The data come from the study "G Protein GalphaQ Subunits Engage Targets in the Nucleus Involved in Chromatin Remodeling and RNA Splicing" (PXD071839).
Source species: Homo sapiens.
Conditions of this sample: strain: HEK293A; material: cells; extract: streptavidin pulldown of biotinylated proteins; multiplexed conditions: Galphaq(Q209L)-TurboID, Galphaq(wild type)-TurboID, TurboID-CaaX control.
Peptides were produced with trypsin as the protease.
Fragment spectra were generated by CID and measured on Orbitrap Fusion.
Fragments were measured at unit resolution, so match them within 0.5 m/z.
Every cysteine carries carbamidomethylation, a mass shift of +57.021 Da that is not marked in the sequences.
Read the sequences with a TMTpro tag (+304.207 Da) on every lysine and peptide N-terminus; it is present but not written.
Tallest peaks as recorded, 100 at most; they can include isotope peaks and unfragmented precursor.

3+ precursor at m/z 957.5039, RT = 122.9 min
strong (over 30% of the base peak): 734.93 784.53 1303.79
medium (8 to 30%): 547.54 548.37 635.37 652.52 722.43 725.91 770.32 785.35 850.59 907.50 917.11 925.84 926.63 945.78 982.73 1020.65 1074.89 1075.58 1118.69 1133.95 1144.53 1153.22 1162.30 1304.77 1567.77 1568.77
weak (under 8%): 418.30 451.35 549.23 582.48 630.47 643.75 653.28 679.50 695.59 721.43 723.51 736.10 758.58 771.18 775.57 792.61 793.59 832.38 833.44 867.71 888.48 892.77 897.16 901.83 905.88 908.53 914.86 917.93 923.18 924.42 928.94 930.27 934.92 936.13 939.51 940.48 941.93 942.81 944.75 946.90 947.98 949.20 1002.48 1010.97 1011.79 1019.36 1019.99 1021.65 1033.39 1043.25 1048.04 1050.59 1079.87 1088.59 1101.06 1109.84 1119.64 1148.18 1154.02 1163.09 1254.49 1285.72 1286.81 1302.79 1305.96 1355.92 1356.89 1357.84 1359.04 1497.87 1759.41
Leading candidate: NYLHNFCSQVPSVLGQSSPK
Chance of being right: 99%
Modifications: only the fixed ones | Molecular formula: C115[13C]14H202N30[15N]4O37S | Calculated mass: 2869.5042 Da | Cleavages seen: 12 of 19 | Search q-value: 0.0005 | Protein: Zinc finger FYVE domain-containing protein 9 (ZFYVE9, O95405) | Neutral mass: 2869.490 Da | Order taken from the database: N1-L3, N5-F6, C7-Q9, P11-V13
Labelled peaks: 451.35 [y1]; 547.54 [b6^2]; 548.37 [y2]; 549.23 [y2 M+1]; 635.37 [y3]; 652.52 [y10^2]; 722.43 [y4]; 723.51 [y4 M+1]; 734.93 [b9^2]; 784.53 [b10^2]; 832.38 [b4]; 850.59 [y5]; 907.50 [y6]; 908.53 [y6 M+1]; 917.11 [b13-18^2]; 925.84 [b13^2]; 982.73 [b14^2]; 1019.99 [y16^2]; 1020.65 [y7]; 1021.65 [y7 M+1]; 1074.89 [b16^2]; 1088.59 [y17^2]; 1118.69 [b17^2]; 1153.22 [b18-18^2]; 1162.30 [b18^2]; 1285.72 [y10-18]; 1286.81 [y10-18 M+1]; 1303.79 [y10]; 1304.77 [y10 M+1]; 1567.77 [b10]; 1568.77 [b10 M+1]